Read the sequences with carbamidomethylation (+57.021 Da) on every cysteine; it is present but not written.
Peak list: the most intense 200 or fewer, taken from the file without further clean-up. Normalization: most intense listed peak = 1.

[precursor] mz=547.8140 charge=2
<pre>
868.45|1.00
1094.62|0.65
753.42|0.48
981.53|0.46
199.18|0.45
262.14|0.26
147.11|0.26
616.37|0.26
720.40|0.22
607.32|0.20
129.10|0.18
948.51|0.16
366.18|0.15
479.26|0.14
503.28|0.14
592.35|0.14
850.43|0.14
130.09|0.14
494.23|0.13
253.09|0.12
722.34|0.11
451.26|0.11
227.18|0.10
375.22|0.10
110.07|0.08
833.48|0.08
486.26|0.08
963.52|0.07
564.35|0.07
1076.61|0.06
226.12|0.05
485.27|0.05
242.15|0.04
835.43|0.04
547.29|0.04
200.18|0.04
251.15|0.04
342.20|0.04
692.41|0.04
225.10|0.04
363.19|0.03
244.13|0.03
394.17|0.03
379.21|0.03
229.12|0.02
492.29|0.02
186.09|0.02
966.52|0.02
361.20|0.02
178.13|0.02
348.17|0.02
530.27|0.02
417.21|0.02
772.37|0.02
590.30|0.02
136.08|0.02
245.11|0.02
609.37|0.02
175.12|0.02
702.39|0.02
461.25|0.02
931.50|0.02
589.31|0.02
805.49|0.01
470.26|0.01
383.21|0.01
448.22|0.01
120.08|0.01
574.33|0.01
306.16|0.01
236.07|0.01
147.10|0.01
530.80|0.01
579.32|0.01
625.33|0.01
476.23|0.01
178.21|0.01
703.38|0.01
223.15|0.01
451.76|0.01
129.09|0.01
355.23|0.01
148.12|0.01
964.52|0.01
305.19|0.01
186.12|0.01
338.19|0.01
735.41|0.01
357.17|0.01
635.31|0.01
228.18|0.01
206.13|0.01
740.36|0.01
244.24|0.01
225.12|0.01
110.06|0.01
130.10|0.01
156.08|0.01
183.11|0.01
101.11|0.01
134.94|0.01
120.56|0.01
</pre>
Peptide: LLDHLQLDK - 0.99
PTMs: none | Chemical formula: C49H83N13O15 | Theoretical neutral mass: 1093.6132 Da | Precursor error: +0.3 ppm | Matched intensity: 86% | Bond coverage: 8 of 8 | Precursor neutral mass: 1093.613 Da | Residues the ladder does not order: none
Peaks accounted for:
- 147.11: y1
- 262.14: y2
- 375.22: y3
- 503.28: y4
- 616.37: y5
- 753.42: y6
- 868.45: y7
- 981.53: y8
- 227.18: b2
- 342.20: b3
- 479.26: b4
- 592.35: b5
- 720.40: b6
- 833.48: b7
- 948.51: b8
- 129.10: y1-H2O
- 130.09: y1-NH3
- 244.13: y2-H2O
- 245.11: y2-NH3
- 485.27: y4-H2O
- 486.26: y4-NH3
- 735.41: y6-H2O
- 850.43: y7-H2O
- 963.52: y8-H2O
- 461.25: b4-H2O
- 574.33: b5-H2O
- 702.39: b6-H2O
- 703.38: b6-NH3
- 199.18: a2
- 451.26: a4
- 564.35: a5
- 692.41: a6
- 805.49: a7
- 1094.62: prec
- 223.15: HL-CO internal
- 225.10: DH-CO internal
- 229.12: LD internal
- 242.15: LQ internal
- 251.15: HL internal
- 253.09: DH internal
- 355.23: LQL internal
- 357.17: QLD internal
- 366.18: LDH internal
- 379.21: HLQ internal
- 470.26: LQLD internal
- 492.29: HLQL internal
- 494.23: DHLQ internal
- 101.11: imm. K
- 110.07: imm. H
- 130.10: y1-H2O isotope
- 148.12: y1 isotope
- 200.18: a2 isotope
- 228.18: b2 isotope
- 964.52: y8-H2O isotope

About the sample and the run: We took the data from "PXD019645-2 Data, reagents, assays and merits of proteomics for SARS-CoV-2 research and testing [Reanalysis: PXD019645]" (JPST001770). Cell line proteomes, deep-scale with peptide fractionation; LC-MS/MS on an Orbitrap Fusion Lumos; reanalysed with MaxQuant. The protease here was trypsin. MS/MS acquired on Orbitrap Fusion Lumos.